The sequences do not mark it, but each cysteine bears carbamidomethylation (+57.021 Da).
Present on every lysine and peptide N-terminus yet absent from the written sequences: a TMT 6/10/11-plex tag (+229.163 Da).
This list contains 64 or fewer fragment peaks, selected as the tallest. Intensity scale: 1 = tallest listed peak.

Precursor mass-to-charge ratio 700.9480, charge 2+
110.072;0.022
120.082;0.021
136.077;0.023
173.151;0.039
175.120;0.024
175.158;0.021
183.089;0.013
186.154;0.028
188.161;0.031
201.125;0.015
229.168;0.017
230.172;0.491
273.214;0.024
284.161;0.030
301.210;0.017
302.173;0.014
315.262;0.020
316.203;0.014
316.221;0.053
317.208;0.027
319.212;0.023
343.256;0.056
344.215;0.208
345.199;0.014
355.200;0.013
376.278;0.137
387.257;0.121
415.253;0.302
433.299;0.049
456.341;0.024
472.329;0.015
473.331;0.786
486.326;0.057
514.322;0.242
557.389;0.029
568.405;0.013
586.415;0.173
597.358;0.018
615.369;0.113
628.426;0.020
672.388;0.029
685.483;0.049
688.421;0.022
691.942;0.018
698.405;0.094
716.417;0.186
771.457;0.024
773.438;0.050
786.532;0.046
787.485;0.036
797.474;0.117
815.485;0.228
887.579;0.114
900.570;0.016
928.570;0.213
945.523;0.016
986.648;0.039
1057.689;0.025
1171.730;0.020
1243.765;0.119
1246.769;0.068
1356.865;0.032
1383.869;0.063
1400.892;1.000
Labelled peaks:
y1	376.28
y2	473.33
y3	586.42
y4	685.48
y5	786.53
y6	887.58
y7	986.65
y8	1057.69
b1	344.22
b2	415.25
b3	514.32
b4	615.37
b5	716.42
b6	815.49
b7	928.57
y3-H2O	568.41
b4-H2O	597.36
b5-H2O	698.41
b6-H2O	797.47
a1	316.22
a2	387.26
a3	486.33
a5	688.42
a7	900.57
prec-H2O++	691.94
prec	1400.89
internal VT	201.13
internal VTT-H2O	284.16
internal VTT	302.17
cleaved tag	230.17
Best match: NAVTTVLPK
How sure: 99%
Runners-up: nothing close
Mods: only the fixed ones; Calculated mass: 1399.8804 Da; Precursor error: +0.7 ppm; Explained intensity: 83%; Backbone bonds with an ion: 8 of 8; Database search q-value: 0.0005; Protein match: Sec translocon accessory complex subunit YajC (yajC, Q0K732); Species: Cupriavidus necator; Neutral mass: 1399.881 Da; Stretches of unproven order: none

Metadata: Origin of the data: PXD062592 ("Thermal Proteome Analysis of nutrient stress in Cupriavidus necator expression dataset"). Species sampled: Cupriavidus necator H16. The sample: strain: H16; material: cells. Protease used: trypsin. Mass spectrometer used: Q Exactive. These are deconvoluted peaks, so an ion of higher charge, the precursor included, can appear at its 1+ m/z.